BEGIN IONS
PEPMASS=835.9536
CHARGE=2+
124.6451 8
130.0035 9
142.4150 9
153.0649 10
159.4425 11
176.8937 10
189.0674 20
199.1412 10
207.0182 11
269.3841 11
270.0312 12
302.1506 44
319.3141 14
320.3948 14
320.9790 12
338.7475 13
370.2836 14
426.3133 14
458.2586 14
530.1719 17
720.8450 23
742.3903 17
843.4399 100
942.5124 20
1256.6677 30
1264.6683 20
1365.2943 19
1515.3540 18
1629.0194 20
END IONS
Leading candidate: MGLINTVVPLEDLEK (probable)
PTMs: none; Calculated mass: 1669.8961 Da; Mass error: -2.0 ppm; Matched intensity: 45%; Observed mass: 1669.893 Da
Fragment matches:
* 843.44 = y7
* 942.51 = y8
* 1256.67 = y11
* 189.07 = b2
* 302.15 = b3
* 1264.67 = b12-H2O
* 199.14 = int(VV)

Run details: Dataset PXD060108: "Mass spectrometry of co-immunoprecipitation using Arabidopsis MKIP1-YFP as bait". Species sampled: Arabidopsis thaliana. Peptides were generated by digestion with trypsin. Instrument = Q Exactive. These are deconvoluted peaks, so an ion of higher charge, the precursor included, can appear at its 1+ m/z.